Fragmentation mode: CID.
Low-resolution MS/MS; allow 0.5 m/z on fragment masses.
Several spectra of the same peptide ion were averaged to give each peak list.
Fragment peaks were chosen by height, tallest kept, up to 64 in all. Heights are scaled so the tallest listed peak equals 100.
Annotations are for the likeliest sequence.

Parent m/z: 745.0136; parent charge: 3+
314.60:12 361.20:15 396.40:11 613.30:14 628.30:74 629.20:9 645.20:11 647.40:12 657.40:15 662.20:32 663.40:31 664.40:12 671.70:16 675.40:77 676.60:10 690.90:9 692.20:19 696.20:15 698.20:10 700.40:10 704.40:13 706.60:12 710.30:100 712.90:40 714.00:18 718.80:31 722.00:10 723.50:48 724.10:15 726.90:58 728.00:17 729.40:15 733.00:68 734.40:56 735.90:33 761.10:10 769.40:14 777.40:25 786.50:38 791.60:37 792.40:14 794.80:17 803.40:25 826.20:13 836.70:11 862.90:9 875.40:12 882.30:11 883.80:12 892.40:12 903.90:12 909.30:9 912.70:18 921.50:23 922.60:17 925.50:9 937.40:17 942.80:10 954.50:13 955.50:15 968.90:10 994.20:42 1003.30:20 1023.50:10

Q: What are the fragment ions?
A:
361.20,y(3) +ADR
628.30,y(6) +PGI
791.60,y(7) +Y
396.40,y(7)++
1023.50,y(9) +TM
786.50,y(15)++
921.50,y(18)++ +GNV
1003.30,y(19)++ +Y
662.20,b(6)
722.00,b(14)++
803.40,b(15)++ +Y
712.90,b(14)-H2O++
629.20,y(6) 13C
792.40,y(7) 13C

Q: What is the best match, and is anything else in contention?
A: DLYGNVVM(ox)SGGTTMYPGIADR
How sure: 90%
Next best: DLYGNVVMSGGTTM(ox)YPGIADR (10%)

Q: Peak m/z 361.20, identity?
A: The identity of the m/z 361.20 peak is y(3): the last 3 residues (ADR), charge 1+.

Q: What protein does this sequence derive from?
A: Actin (act1, P10989), residues 292 to 312.

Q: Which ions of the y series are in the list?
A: y3, y6, y7, y9, y15, y18 and y19.